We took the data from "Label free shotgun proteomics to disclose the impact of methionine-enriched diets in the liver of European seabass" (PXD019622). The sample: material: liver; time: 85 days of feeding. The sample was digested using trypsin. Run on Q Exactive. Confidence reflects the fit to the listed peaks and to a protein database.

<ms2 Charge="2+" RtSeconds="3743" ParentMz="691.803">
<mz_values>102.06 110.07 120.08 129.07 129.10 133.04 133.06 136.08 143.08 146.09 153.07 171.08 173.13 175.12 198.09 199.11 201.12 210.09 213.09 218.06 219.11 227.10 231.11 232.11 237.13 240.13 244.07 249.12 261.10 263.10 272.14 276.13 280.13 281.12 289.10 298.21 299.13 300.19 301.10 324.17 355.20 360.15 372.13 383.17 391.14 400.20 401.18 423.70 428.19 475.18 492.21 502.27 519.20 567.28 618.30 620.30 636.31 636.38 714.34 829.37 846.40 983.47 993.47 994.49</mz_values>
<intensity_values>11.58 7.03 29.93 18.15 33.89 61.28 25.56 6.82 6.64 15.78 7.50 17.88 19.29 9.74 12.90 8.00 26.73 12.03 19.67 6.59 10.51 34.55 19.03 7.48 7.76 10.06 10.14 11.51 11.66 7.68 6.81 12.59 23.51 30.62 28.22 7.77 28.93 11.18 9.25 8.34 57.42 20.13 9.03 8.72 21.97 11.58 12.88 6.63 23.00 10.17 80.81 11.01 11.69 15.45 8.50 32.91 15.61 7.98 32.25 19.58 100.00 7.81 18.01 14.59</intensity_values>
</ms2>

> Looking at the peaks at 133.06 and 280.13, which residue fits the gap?
With a residue mass of 147.07, phenylalanine (F) matches the gap of 147.07.

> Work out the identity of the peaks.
{"133.06": "y1", "280.13": "y2", "492.21": "y4", "620.30": "y5", "846.40": "y7", "423.70": "y7 2+", "993.47": "y8", "129.07": "b2", "289.10": "b3", "263.10": "y2-NH3", "475.18": "y4-NH3", "829.37": "y7-NH3", "372.13": "b4-H2O", "519.20": "b5-H2O", "261.10": "a3", "355.20": "int. PEK", "360.15": "int. PDF", "502.27": "int. FPEK", "567.28": "int. PEKPD", "714.34": "int. PEKPDF", "102.06": "imm(E)", "120.08": "imm(F)", "133.04": "imm(C(cam))"}

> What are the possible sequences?
AGC(cam)TFPEKPDFN
Conf.: very high, 99%

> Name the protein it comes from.
Adenosine kinase (A0A8C4GDX3), residues 372 to 383; it is shared, with other genes numbering 9.

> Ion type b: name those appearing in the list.
b2 and b3.

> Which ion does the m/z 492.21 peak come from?
m/z 492.21: y4, the last 4 residues (PDFN), charge 1+.